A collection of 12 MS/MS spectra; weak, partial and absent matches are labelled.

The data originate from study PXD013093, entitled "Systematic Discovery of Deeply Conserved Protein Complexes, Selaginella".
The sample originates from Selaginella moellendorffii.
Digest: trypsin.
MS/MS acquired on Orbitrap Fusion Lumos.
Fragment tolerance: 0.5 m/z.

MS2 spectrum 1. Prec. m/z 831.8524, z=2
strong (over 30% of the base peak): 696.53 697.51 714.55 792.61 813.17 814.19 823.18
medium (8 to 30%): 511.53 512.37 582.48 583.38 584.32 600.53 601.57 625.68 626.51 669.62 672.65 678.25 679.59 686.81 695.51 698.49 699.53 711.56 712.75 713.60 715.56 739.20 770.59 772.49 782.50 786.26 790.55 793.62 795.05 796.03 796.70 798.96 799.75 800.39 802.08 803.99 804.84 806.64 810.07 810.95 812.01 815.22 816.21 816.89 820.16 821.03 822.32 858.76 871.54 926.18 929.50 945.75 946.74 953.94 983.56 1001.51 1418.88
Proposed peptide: SFAFDSDTPGAGM(+15.99)SEK
Certainty: 90%
Other contenders: none in contention
Modifications: oxidation on M13; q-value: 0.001
Explained peaks: y7-17 at 678.25; y14^2 at 714.55; y8 at 792.61; precursor-18^2 at 823.18; b8 at 871.54

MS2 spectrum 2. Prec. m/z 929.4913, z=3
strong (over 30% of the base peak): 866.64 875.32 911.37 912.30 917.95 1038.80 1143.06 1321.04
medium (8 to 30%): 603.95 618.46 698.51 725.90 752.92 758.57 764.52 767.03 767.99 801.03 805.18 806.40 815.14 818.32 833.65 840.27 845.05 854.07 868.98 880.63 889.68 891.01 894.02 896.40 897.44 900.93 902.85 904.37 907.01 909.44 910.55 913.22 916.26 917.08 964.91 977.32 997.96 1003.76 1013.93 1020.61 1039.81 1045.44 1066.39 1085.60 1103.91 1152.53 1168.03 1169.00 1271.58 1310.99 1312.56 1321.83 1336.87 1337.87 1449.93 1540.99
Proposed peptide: VNIRPDEISSIILGQIEQYDQEVK
Certainty: 99%
Other contenders: none in contention
Modifications: none; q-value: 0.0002
Explained peaks: y5 at 618.46; b15^2 at 818.32; b16^2 at 875.32; y7 at 909.44; b18^2 at 1003.76; y8 at 1038.80; y8 13C at 1039.81; y19^2 at 1103.91; b20^2 at 1143.06; y20^2 at 1152.53; b23^2 at 1321.04; b12 at 1337.87

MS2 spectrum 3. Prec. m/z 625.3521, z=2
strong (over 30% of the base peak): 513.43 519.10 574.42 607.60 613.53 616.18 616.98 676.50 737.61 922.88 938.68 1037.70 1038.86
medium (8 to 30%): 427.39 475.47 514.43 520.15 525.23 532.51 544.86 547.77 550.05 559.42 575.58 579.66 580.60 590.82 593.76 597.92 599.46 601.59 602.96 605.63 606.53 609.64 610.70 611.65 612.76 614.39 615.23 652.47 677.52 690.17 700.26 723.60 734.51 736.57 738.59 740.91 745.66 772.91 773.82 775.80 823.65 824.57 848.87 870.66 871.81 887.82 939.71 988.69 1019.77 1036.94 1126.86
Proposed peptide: VLVDFYPLAGR
Certainty: 99%
Other contenders: none in contention
Modifications: none; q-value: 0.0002
Explained peaks: b4 at 427.39; y5 at 513.43; y5 13C at 514.43; b5 at 574.42; b5 13C at 575.58; precursor-18^2 at 616.18; y6 at 676.50; y6 13C at 677.52; b6 at 737.61; b6 13C at 738.59; y7 at 823.65; y8 at 938.68; y8 13C at 939.71; y9 at 1037.70; y9 13C at 1038.86

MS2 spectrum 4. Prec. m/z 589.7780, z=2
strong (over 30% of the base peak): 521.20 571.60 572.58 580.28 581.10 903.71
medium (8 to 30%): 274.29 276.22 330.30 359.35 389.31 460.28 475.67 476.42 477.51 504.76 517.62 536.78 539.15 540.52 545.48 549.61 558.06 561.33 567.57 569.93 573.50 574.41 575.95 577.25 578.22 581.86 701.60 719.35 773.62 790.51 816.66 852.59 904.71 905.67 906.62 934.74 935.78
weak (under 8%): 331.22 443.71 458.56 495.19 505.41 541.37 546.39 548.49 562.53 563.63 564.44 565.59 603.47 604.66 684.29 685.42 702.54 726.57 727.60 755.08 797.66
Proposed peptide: M(+15.99)QSDQIADVR
Certainty: 99%
Other contenders: none in contention
Modifications: oxidation on M1; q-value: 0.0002
Explained peaks: y2 at 274.29; b2 at 276.22; y3 at 389.31; y4 or b4-18 at 460.28; precursor-18^2 at 581.10; y6 at 701.60; b6 at 719.35; b7 at 790.51; y7 at 816.66; y8 at 903.71; y8 13C at 904.71; b8 at 905.67; b8 13C at 906.62

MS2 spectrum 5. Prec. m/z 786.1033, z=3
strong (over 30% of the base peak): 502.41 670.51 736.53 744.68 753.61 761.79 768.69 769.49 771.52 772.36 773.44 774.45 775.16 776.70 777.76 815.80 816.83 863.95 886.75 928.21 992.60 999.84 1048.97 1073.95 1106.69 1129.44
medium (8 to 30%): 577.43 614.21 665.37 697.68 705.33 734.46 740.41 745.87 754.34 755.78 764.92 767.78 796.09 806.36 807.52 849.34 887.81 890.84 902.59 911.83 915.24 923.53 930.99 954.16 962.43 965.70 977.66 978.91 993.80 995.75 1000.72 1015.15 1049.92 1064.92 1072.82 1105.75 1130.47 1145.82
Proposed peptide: VLVADPMLATGGTMIAAIEELIK
Certainty: 90%
Other contenders: none in contention
Modifications: none; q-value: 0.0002
Explained peaks: y4 at 502.41; b13^2 at 614.21; b14-18^2 at 670.51; y6 at 744.68; y6 13C at 745.87; b16^2 at 771.52; y7 at 815.80; b18^2 at 863.95; y8 at 886.75; y8 13C at 887.81; b19^2 at 928.21; b20^2 at 992.60; y9 at 999.84; y9 13C at 1000.72; y21^2 at 1072.82; b22^2 at 1105.75; y22^2 at 1129.44

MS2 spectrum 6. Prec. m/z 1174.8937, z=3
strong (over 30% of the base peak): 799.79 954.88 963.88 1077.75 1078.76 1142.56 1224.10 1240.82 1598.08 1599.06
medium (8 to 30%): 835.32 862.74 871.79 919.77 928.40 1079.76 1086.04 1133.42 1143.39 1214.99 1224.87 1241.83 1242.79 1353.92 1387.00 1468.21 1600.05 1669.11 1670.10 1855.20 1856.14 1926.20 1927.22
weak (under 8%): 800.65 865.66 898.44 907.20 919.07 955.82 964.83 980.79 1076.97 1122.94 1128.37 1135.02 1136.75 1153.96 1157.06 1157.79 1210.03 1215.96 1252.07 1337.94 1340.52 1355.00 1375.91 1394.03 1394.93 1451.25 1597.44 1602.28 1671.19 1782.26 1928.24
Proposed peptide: ETGWDTPIHVDAASGGFIAPFLYPDLEWDFR
Certainty: 90%
Other contenders: none in contention
Modifications: none; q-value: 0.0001
Explained peaks: y12^2 at 799.79; y13^2 at 835.32; b17-18^2 at 862.74; y6 at 865.66; b17^2 at 871.79; b18^2 at 928.40; b19-18^2 at 954.88; b19^2 at 963.88; y7 at 980.79; y8 at 1077.75; y8 13C at 1078.76; b22-18^2 at 1133.42; b10 at 1136.75; b22^2 at 1142.56; b23-18^2 at 1214.99; y9 at 1240.82; y9 13C at 1241.83; y10 at 1353.92; y10 13C at 1355.00; b13-18 at 1375.91; b13 at 1394.03; y26^2 at 1468.21; y12 at 1598.08; y12 13C at 1599.06; y13 at 1669.11; y13 13C at 1670.10; y14 at 1782.26; b18 at 1855.20; b18 13C at 1856.14; b19 at 1926.20; b19 13C at 1927.22

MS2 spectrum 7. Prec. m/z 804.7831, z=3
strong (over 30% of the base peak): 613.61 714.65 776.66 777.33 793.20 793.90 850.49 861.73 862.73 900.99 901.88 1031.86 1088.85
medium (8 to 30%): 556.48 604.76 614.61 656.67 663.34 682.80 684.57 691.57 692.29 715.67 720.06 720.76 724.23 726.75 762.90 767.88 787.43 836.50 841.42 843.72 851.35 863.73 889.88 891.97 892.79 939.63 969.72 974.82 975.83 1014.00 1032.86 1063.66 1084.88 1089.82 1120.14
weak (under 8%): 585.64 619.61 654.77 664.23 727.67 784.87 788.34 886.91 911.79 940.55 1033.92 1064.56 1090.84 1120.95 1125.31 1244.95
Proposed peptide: QVKPDMLVGLSGVGGIFTPEVLR
Certainty: 90%
Other contenders: none in contention
Modifications: none; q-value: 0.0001
Explained peaks: b12-18^2 at 604.76; y5 at 613.61; y5 13C at 614.61; b13^2 at 663.34; b14-18^2 at 682.80; b14^2 at 691.57; y6 at 714.65; y6 13C at 715.67; b15^2 at 720.06; b16-18^2 at 767.88; b16^2 at 776.66; y7-18 at 843.72; y7 at 861.73; y7 13C at 862.73; b8 at 911.79; y8 at 974.82; y8 13C at 975.83; b20^2 at 1014.00; y9 at 1031.86; y9 13C at 1032.86; y10 at 1088.85; y10 13C at 1089.82; y12 at 1244.95

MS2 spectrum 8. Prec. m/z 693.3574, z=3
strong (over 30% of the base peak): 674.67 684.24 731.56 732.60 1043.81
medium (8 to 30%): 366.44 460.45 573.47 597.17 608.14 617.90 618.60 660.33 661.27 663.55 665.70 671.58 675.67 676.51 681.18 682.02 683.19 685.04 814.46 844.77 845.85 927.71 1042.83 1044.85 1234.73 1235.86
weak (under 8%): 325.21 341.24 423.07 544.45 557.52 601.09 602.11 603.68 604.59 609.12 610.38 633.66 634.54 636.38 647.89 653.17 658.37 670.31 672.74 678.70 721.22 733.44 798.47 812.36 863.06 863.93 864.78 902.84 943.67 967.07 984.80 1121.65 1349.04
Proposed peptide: FKEDIETEEIIPSSEAIK
Certainty: 90%
Other contenders: none in contention
Modifications: none; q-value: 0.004
Explained peaks: y7^2 at 366.44; y8^2 at 423.07; y4 at 460.45; b10^2 at 617.90; b11-18^2 at 665.70; b11^2 at 674.67; y7 at 731.56; y7 13C at 732.60; y8 at 844.77; y8 13C at 845.85; b9 at 1121.65; b10 at 1234.73; b10 13C at 1235.86

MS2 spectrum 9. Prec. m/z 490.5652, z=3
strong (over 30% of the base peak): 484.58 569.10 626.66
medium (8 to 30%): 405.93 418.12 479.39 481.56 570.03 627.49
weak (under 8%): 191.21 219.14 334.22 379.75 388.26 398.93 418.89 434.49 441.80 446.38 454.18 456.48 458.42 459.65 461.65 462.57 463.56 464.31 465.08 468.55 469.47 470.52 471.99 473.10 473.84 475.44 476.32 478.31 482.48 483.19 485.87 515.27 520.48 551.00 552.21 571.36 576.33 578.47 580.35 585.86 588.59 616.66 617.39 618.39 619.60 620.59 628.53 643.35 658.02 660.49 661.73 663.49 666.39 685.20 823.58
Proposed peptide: SMDPNDPANQKPR
Certainty: 90%
Other contenders: none in contention
Modifications: none; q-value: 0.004
Explained peaks: a2 at 191.21; b2 at 219.14; b3 at 334.22; y7^2 or b8-18^2 at 405.93; y11^3 at 418.12; b9^2 at 471.99; precursor-18^3 at 484.58; y10^2 at 569.10; y11^2 at 626.66; b6 at 660.49

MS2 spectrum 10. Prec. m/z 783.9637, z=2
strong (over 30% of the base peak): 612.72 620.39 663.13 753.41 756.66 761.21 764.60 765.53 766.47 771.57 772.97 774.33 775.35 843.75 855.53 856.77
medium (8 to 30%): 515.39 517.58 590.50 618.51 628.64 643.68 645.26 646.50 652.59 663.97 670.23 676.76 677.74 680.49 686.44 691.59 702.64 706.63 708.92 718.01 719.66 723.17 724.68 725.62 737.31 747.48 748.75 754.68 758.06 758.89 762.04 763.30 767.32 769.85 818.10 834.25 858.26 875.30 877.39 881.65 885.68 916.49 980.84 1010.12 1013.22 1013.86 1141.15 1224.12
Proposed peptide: LETPIGIAAALLSAAR
Certainty: 85%
Other contenders: none in contention
Modifications: none; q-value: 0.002
Explained peaks: y13^2 at 612.72; y14^2 at 663.13; precursor-18^2 at 775.35; y9 at 843.75

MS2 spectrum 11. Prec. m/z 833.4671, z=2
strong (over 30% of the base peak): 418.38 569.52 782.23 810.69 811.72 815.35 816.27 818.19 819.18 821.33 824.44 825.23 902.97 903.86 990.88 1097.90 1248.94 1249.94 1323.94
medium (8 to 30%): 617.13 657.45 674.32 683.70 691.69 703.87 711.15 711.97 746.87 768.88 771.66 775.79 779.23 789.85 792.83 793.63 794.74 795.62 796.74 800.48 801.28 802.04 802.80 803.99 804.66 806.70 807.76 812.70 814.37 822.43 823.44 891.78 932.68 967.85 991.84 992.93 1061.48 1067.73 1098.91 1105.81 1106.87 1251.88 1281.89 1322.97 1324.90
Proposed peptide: RPVTDLQPLIDSGVR
Certainty: 80%
Other contenders: none in contention
Explained peaks: y4 at 418.38; b5 at 569.52; b7 at 810.69; precursor-18^2 at 824.44; y10 at 1097.90; y10 13C at 1098.91; b11 at 1248.94; b11 13C at 1249.94

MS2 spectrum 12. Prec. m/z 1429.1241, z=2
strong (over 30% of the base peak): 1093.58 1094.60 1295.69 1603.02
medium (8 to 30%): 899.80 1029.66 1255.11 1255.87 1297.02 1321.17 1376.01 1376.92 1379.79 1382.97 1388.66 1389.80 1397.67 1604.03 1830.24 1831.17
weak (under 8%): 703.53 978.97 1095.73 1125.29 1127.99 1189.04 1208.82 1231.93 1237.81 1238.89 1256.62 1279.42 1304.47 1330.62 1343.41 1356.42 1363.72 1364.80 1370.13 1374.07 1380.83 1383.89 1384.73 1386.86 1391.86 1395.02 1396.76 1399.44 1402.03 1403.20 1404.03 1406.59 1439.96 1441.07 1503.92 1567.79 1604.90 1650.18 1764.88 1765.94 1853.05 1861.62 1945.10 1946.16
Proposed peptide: YSVGIDDYDNLYGSSDDTDM(+15.99)VAQVAK
Certainty: 90%
Other contenders: none in contention
Modifications: oxidation on M20; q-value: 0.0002
Explained peaks: y10 at 1093.58; y10 13C at 1094.60; y11 at 1208.82; b11-18 at 1237.81; b11-17 at 1238.89; y12 at 1295.69; y24^2 at 1304.47; y13 at 1382.97; y13 13C at 1383.89; y14 at 1439.96; y14 13C at 1441.07; y15 at 1603.02; y15 13C at 1604.03; b16 at 1764.88; b16 13C at 1765.94; y17 at 1830.24; y17 13C at 1831.17; y18 at 1945.10; y18 13C at 1946.16